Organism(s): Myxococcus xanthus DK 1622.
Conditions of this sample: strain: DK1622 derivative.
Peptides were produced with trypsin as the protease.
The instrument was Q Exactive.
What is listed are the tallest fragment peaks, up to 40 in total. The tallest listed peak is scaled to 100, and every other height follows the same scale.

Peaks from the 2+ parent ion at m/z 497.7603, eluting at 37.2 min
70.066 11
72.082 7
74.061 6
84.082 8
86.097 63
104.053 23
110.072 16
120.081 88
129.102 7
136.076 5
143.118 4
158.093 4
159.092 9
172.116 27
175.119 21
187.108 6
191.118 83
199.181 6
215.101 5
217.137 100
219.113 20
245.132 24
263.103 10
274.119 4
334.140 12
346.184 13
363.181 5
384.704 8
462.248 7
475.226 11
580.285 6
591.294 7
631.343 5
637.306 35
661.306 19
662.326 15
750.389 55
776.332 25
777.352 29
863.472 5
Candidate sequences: {"MILGGNYAR": "99%"}
Molecular formula: C43H71N13O12S | Monoisotopic mass: 993.5066 Da | Mass error: -0.5 ppm | Share of listed intensity explained: 42% | Bond coverage: 5 of 8 | Protein: Amidohydrolase family protein (MXAN_0094, Q1DG46) | Order taken from the database: G5-A8
What each peak is: Imm-L/I 86.097, Imm-M 104.053, Imm-Y 136.076, y(1)-NH3 158.093, y(1) 175.119, a(2) 217.137, b(2) 245.132, y(5) 580.285, y(6) 637.306, y(7) 750.389, y(8) 863.472
Apparently also in the isolation window: AFDAEVMGR (2+), giving b(2) 219.113, b(3) 334.140, y(3) 363.181, y(4) 462.248, y(5) 591.294, y(6) 662.326, y(7) 777.352